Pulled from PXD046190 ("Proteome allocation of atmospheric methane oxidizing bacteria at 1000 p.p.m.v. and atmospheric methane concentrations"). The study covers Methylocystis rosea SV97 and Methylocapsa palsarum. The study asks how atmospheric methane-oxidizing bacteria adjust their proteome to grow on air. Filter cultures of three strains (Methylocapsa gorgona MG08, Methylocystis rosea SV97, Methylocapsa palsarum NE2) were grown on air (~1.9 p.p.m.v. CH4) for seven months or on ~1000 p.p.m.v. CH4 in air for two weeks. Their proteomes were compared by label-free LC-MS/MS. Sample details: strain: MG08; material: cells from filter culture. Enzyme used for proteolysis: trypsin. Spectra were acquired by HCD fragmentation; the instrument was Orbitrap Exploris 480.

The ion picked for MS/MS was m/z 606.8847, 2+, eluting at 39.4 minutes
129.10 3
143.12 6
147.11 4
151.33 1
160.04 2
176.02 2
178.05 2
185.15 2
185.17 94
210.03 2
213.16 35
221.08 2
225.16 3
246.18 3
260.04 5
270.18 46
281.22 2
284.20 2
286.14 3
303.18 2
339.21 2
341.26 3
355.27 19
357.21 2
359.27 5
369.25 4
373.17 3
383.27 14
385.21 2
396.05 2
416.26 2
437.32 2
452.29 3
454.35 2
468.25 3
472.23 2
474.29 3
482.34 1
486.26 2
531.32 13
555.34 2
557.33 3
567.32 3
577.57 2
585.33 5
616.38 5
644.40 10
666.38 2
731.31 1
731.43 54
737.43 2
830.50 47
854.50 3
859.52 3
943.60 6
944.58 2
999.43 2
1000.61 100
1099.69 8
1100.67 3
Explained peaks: 147.11 = y1+ +K, 246.18 = y2+ +V, 359.27 = y3+ +I, 474.29 = y4+ +D, 531.32 = y5+ +G, 644.40 = y6+ +I, 731.43 = y7+ +S, 830.50 = y8+ +V, 943.60 = y9+ +L, 1000.61 = y10+ +G, 1099.69 = y11+ +V, 213.16 = b2+ +LV, 270.18 = b3+ +G, 383.27 = b4+ +L, 482.34 = b5+ +V, 854.50 = b9+, 129.10 = y1-H2O+, 341.26 = y3-H2O+, 357.21 = y7-H2O++, 185.17 = a2+, 355.27 = a4+, 286.14 = int(IGD), 369.25 = int(VGLV), 373.17 = int(SIGD), 385.21 = int(GDIV)
ID: LVGLVSIGDIVK
Reliability: 0.99
Close rivals: none found
Calculated monoisotopic mass: 1211.7489 Da
Matched intensity: 85%
Bonds covered: 11 of 11
Neutral mass: 1211.755 Da
Stretches of unproven order: none